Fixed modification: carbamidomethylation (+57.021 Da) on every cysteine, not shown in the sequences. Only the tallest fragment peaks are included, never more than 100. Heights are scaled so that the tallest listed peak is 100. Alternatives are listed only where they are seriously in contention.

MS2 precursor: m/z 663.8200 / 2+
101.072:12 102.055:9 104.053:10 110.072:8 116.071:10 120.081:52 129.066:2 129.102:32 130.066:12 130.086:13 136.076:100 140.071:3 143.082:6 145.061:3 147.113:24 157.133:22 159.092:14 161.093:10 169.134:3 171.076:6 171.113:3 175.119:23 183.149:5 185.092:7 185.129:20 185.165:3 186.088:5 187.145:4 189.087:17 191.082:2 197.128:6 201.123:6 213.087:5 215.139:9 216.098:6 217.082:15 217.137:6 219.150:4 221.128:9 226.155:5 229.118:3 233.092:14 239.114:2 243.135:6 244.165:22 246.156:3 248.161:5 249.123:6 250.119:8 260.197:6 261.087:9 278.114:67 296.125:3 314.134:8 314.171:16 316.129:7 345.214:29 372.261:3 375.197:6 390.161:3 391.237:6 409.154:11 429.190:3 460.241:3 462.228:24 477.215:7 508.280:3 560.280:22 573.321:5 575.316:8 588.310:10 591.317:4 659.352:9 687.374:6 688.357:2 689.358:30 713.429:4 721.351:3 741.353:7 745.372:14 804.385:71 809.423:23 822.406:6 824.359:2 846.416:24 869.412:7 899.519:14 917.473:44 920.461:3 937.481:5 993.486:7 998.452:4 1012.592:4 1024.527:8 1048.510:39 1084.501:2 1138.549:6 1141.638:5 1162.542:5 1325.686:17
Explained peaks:
147.113 y1 +K
260.197 y2 +L
391.237 y3 +M
591.317 y5 +EA
809.423 y7 +FA
937.481 y8 +Q
1138.549 y10 +NS
189.087 b2 +ST
390.161 b4 +NS
129.102 y1-H2O
130.086 y1-NH3
920.461 y8-NH3
460.241 y8-H2O 2+
171.076 b2-H2O
161.093 a2
101.072 immonium Q
102.055 immonium E
104.053 immonium M
120.081 immonium F
Proposed sequence: STNSQFAEAMLK
Conf.: firm
Formula: C56H91N15O20S | Precursor error: -2.3 ppm | Share of listed intensity explained: 20% | Species: Trypanosoma brucei | Observed mass: 1325.625 Da | Residues the ladder does not order: S1-T2, N3-S4, F6-A7, E8-A9

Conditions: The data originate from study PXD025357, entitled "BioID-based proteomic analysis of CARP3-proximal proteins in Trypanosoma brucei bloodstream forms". The sample was obtained from Trypanosoma brucei. Conditions of this sample: material: cells; time: bloodstream form. Cleaved with trypsin. Instrument = Q Exactive. Note that fragments of known charge are reported as if singly charged.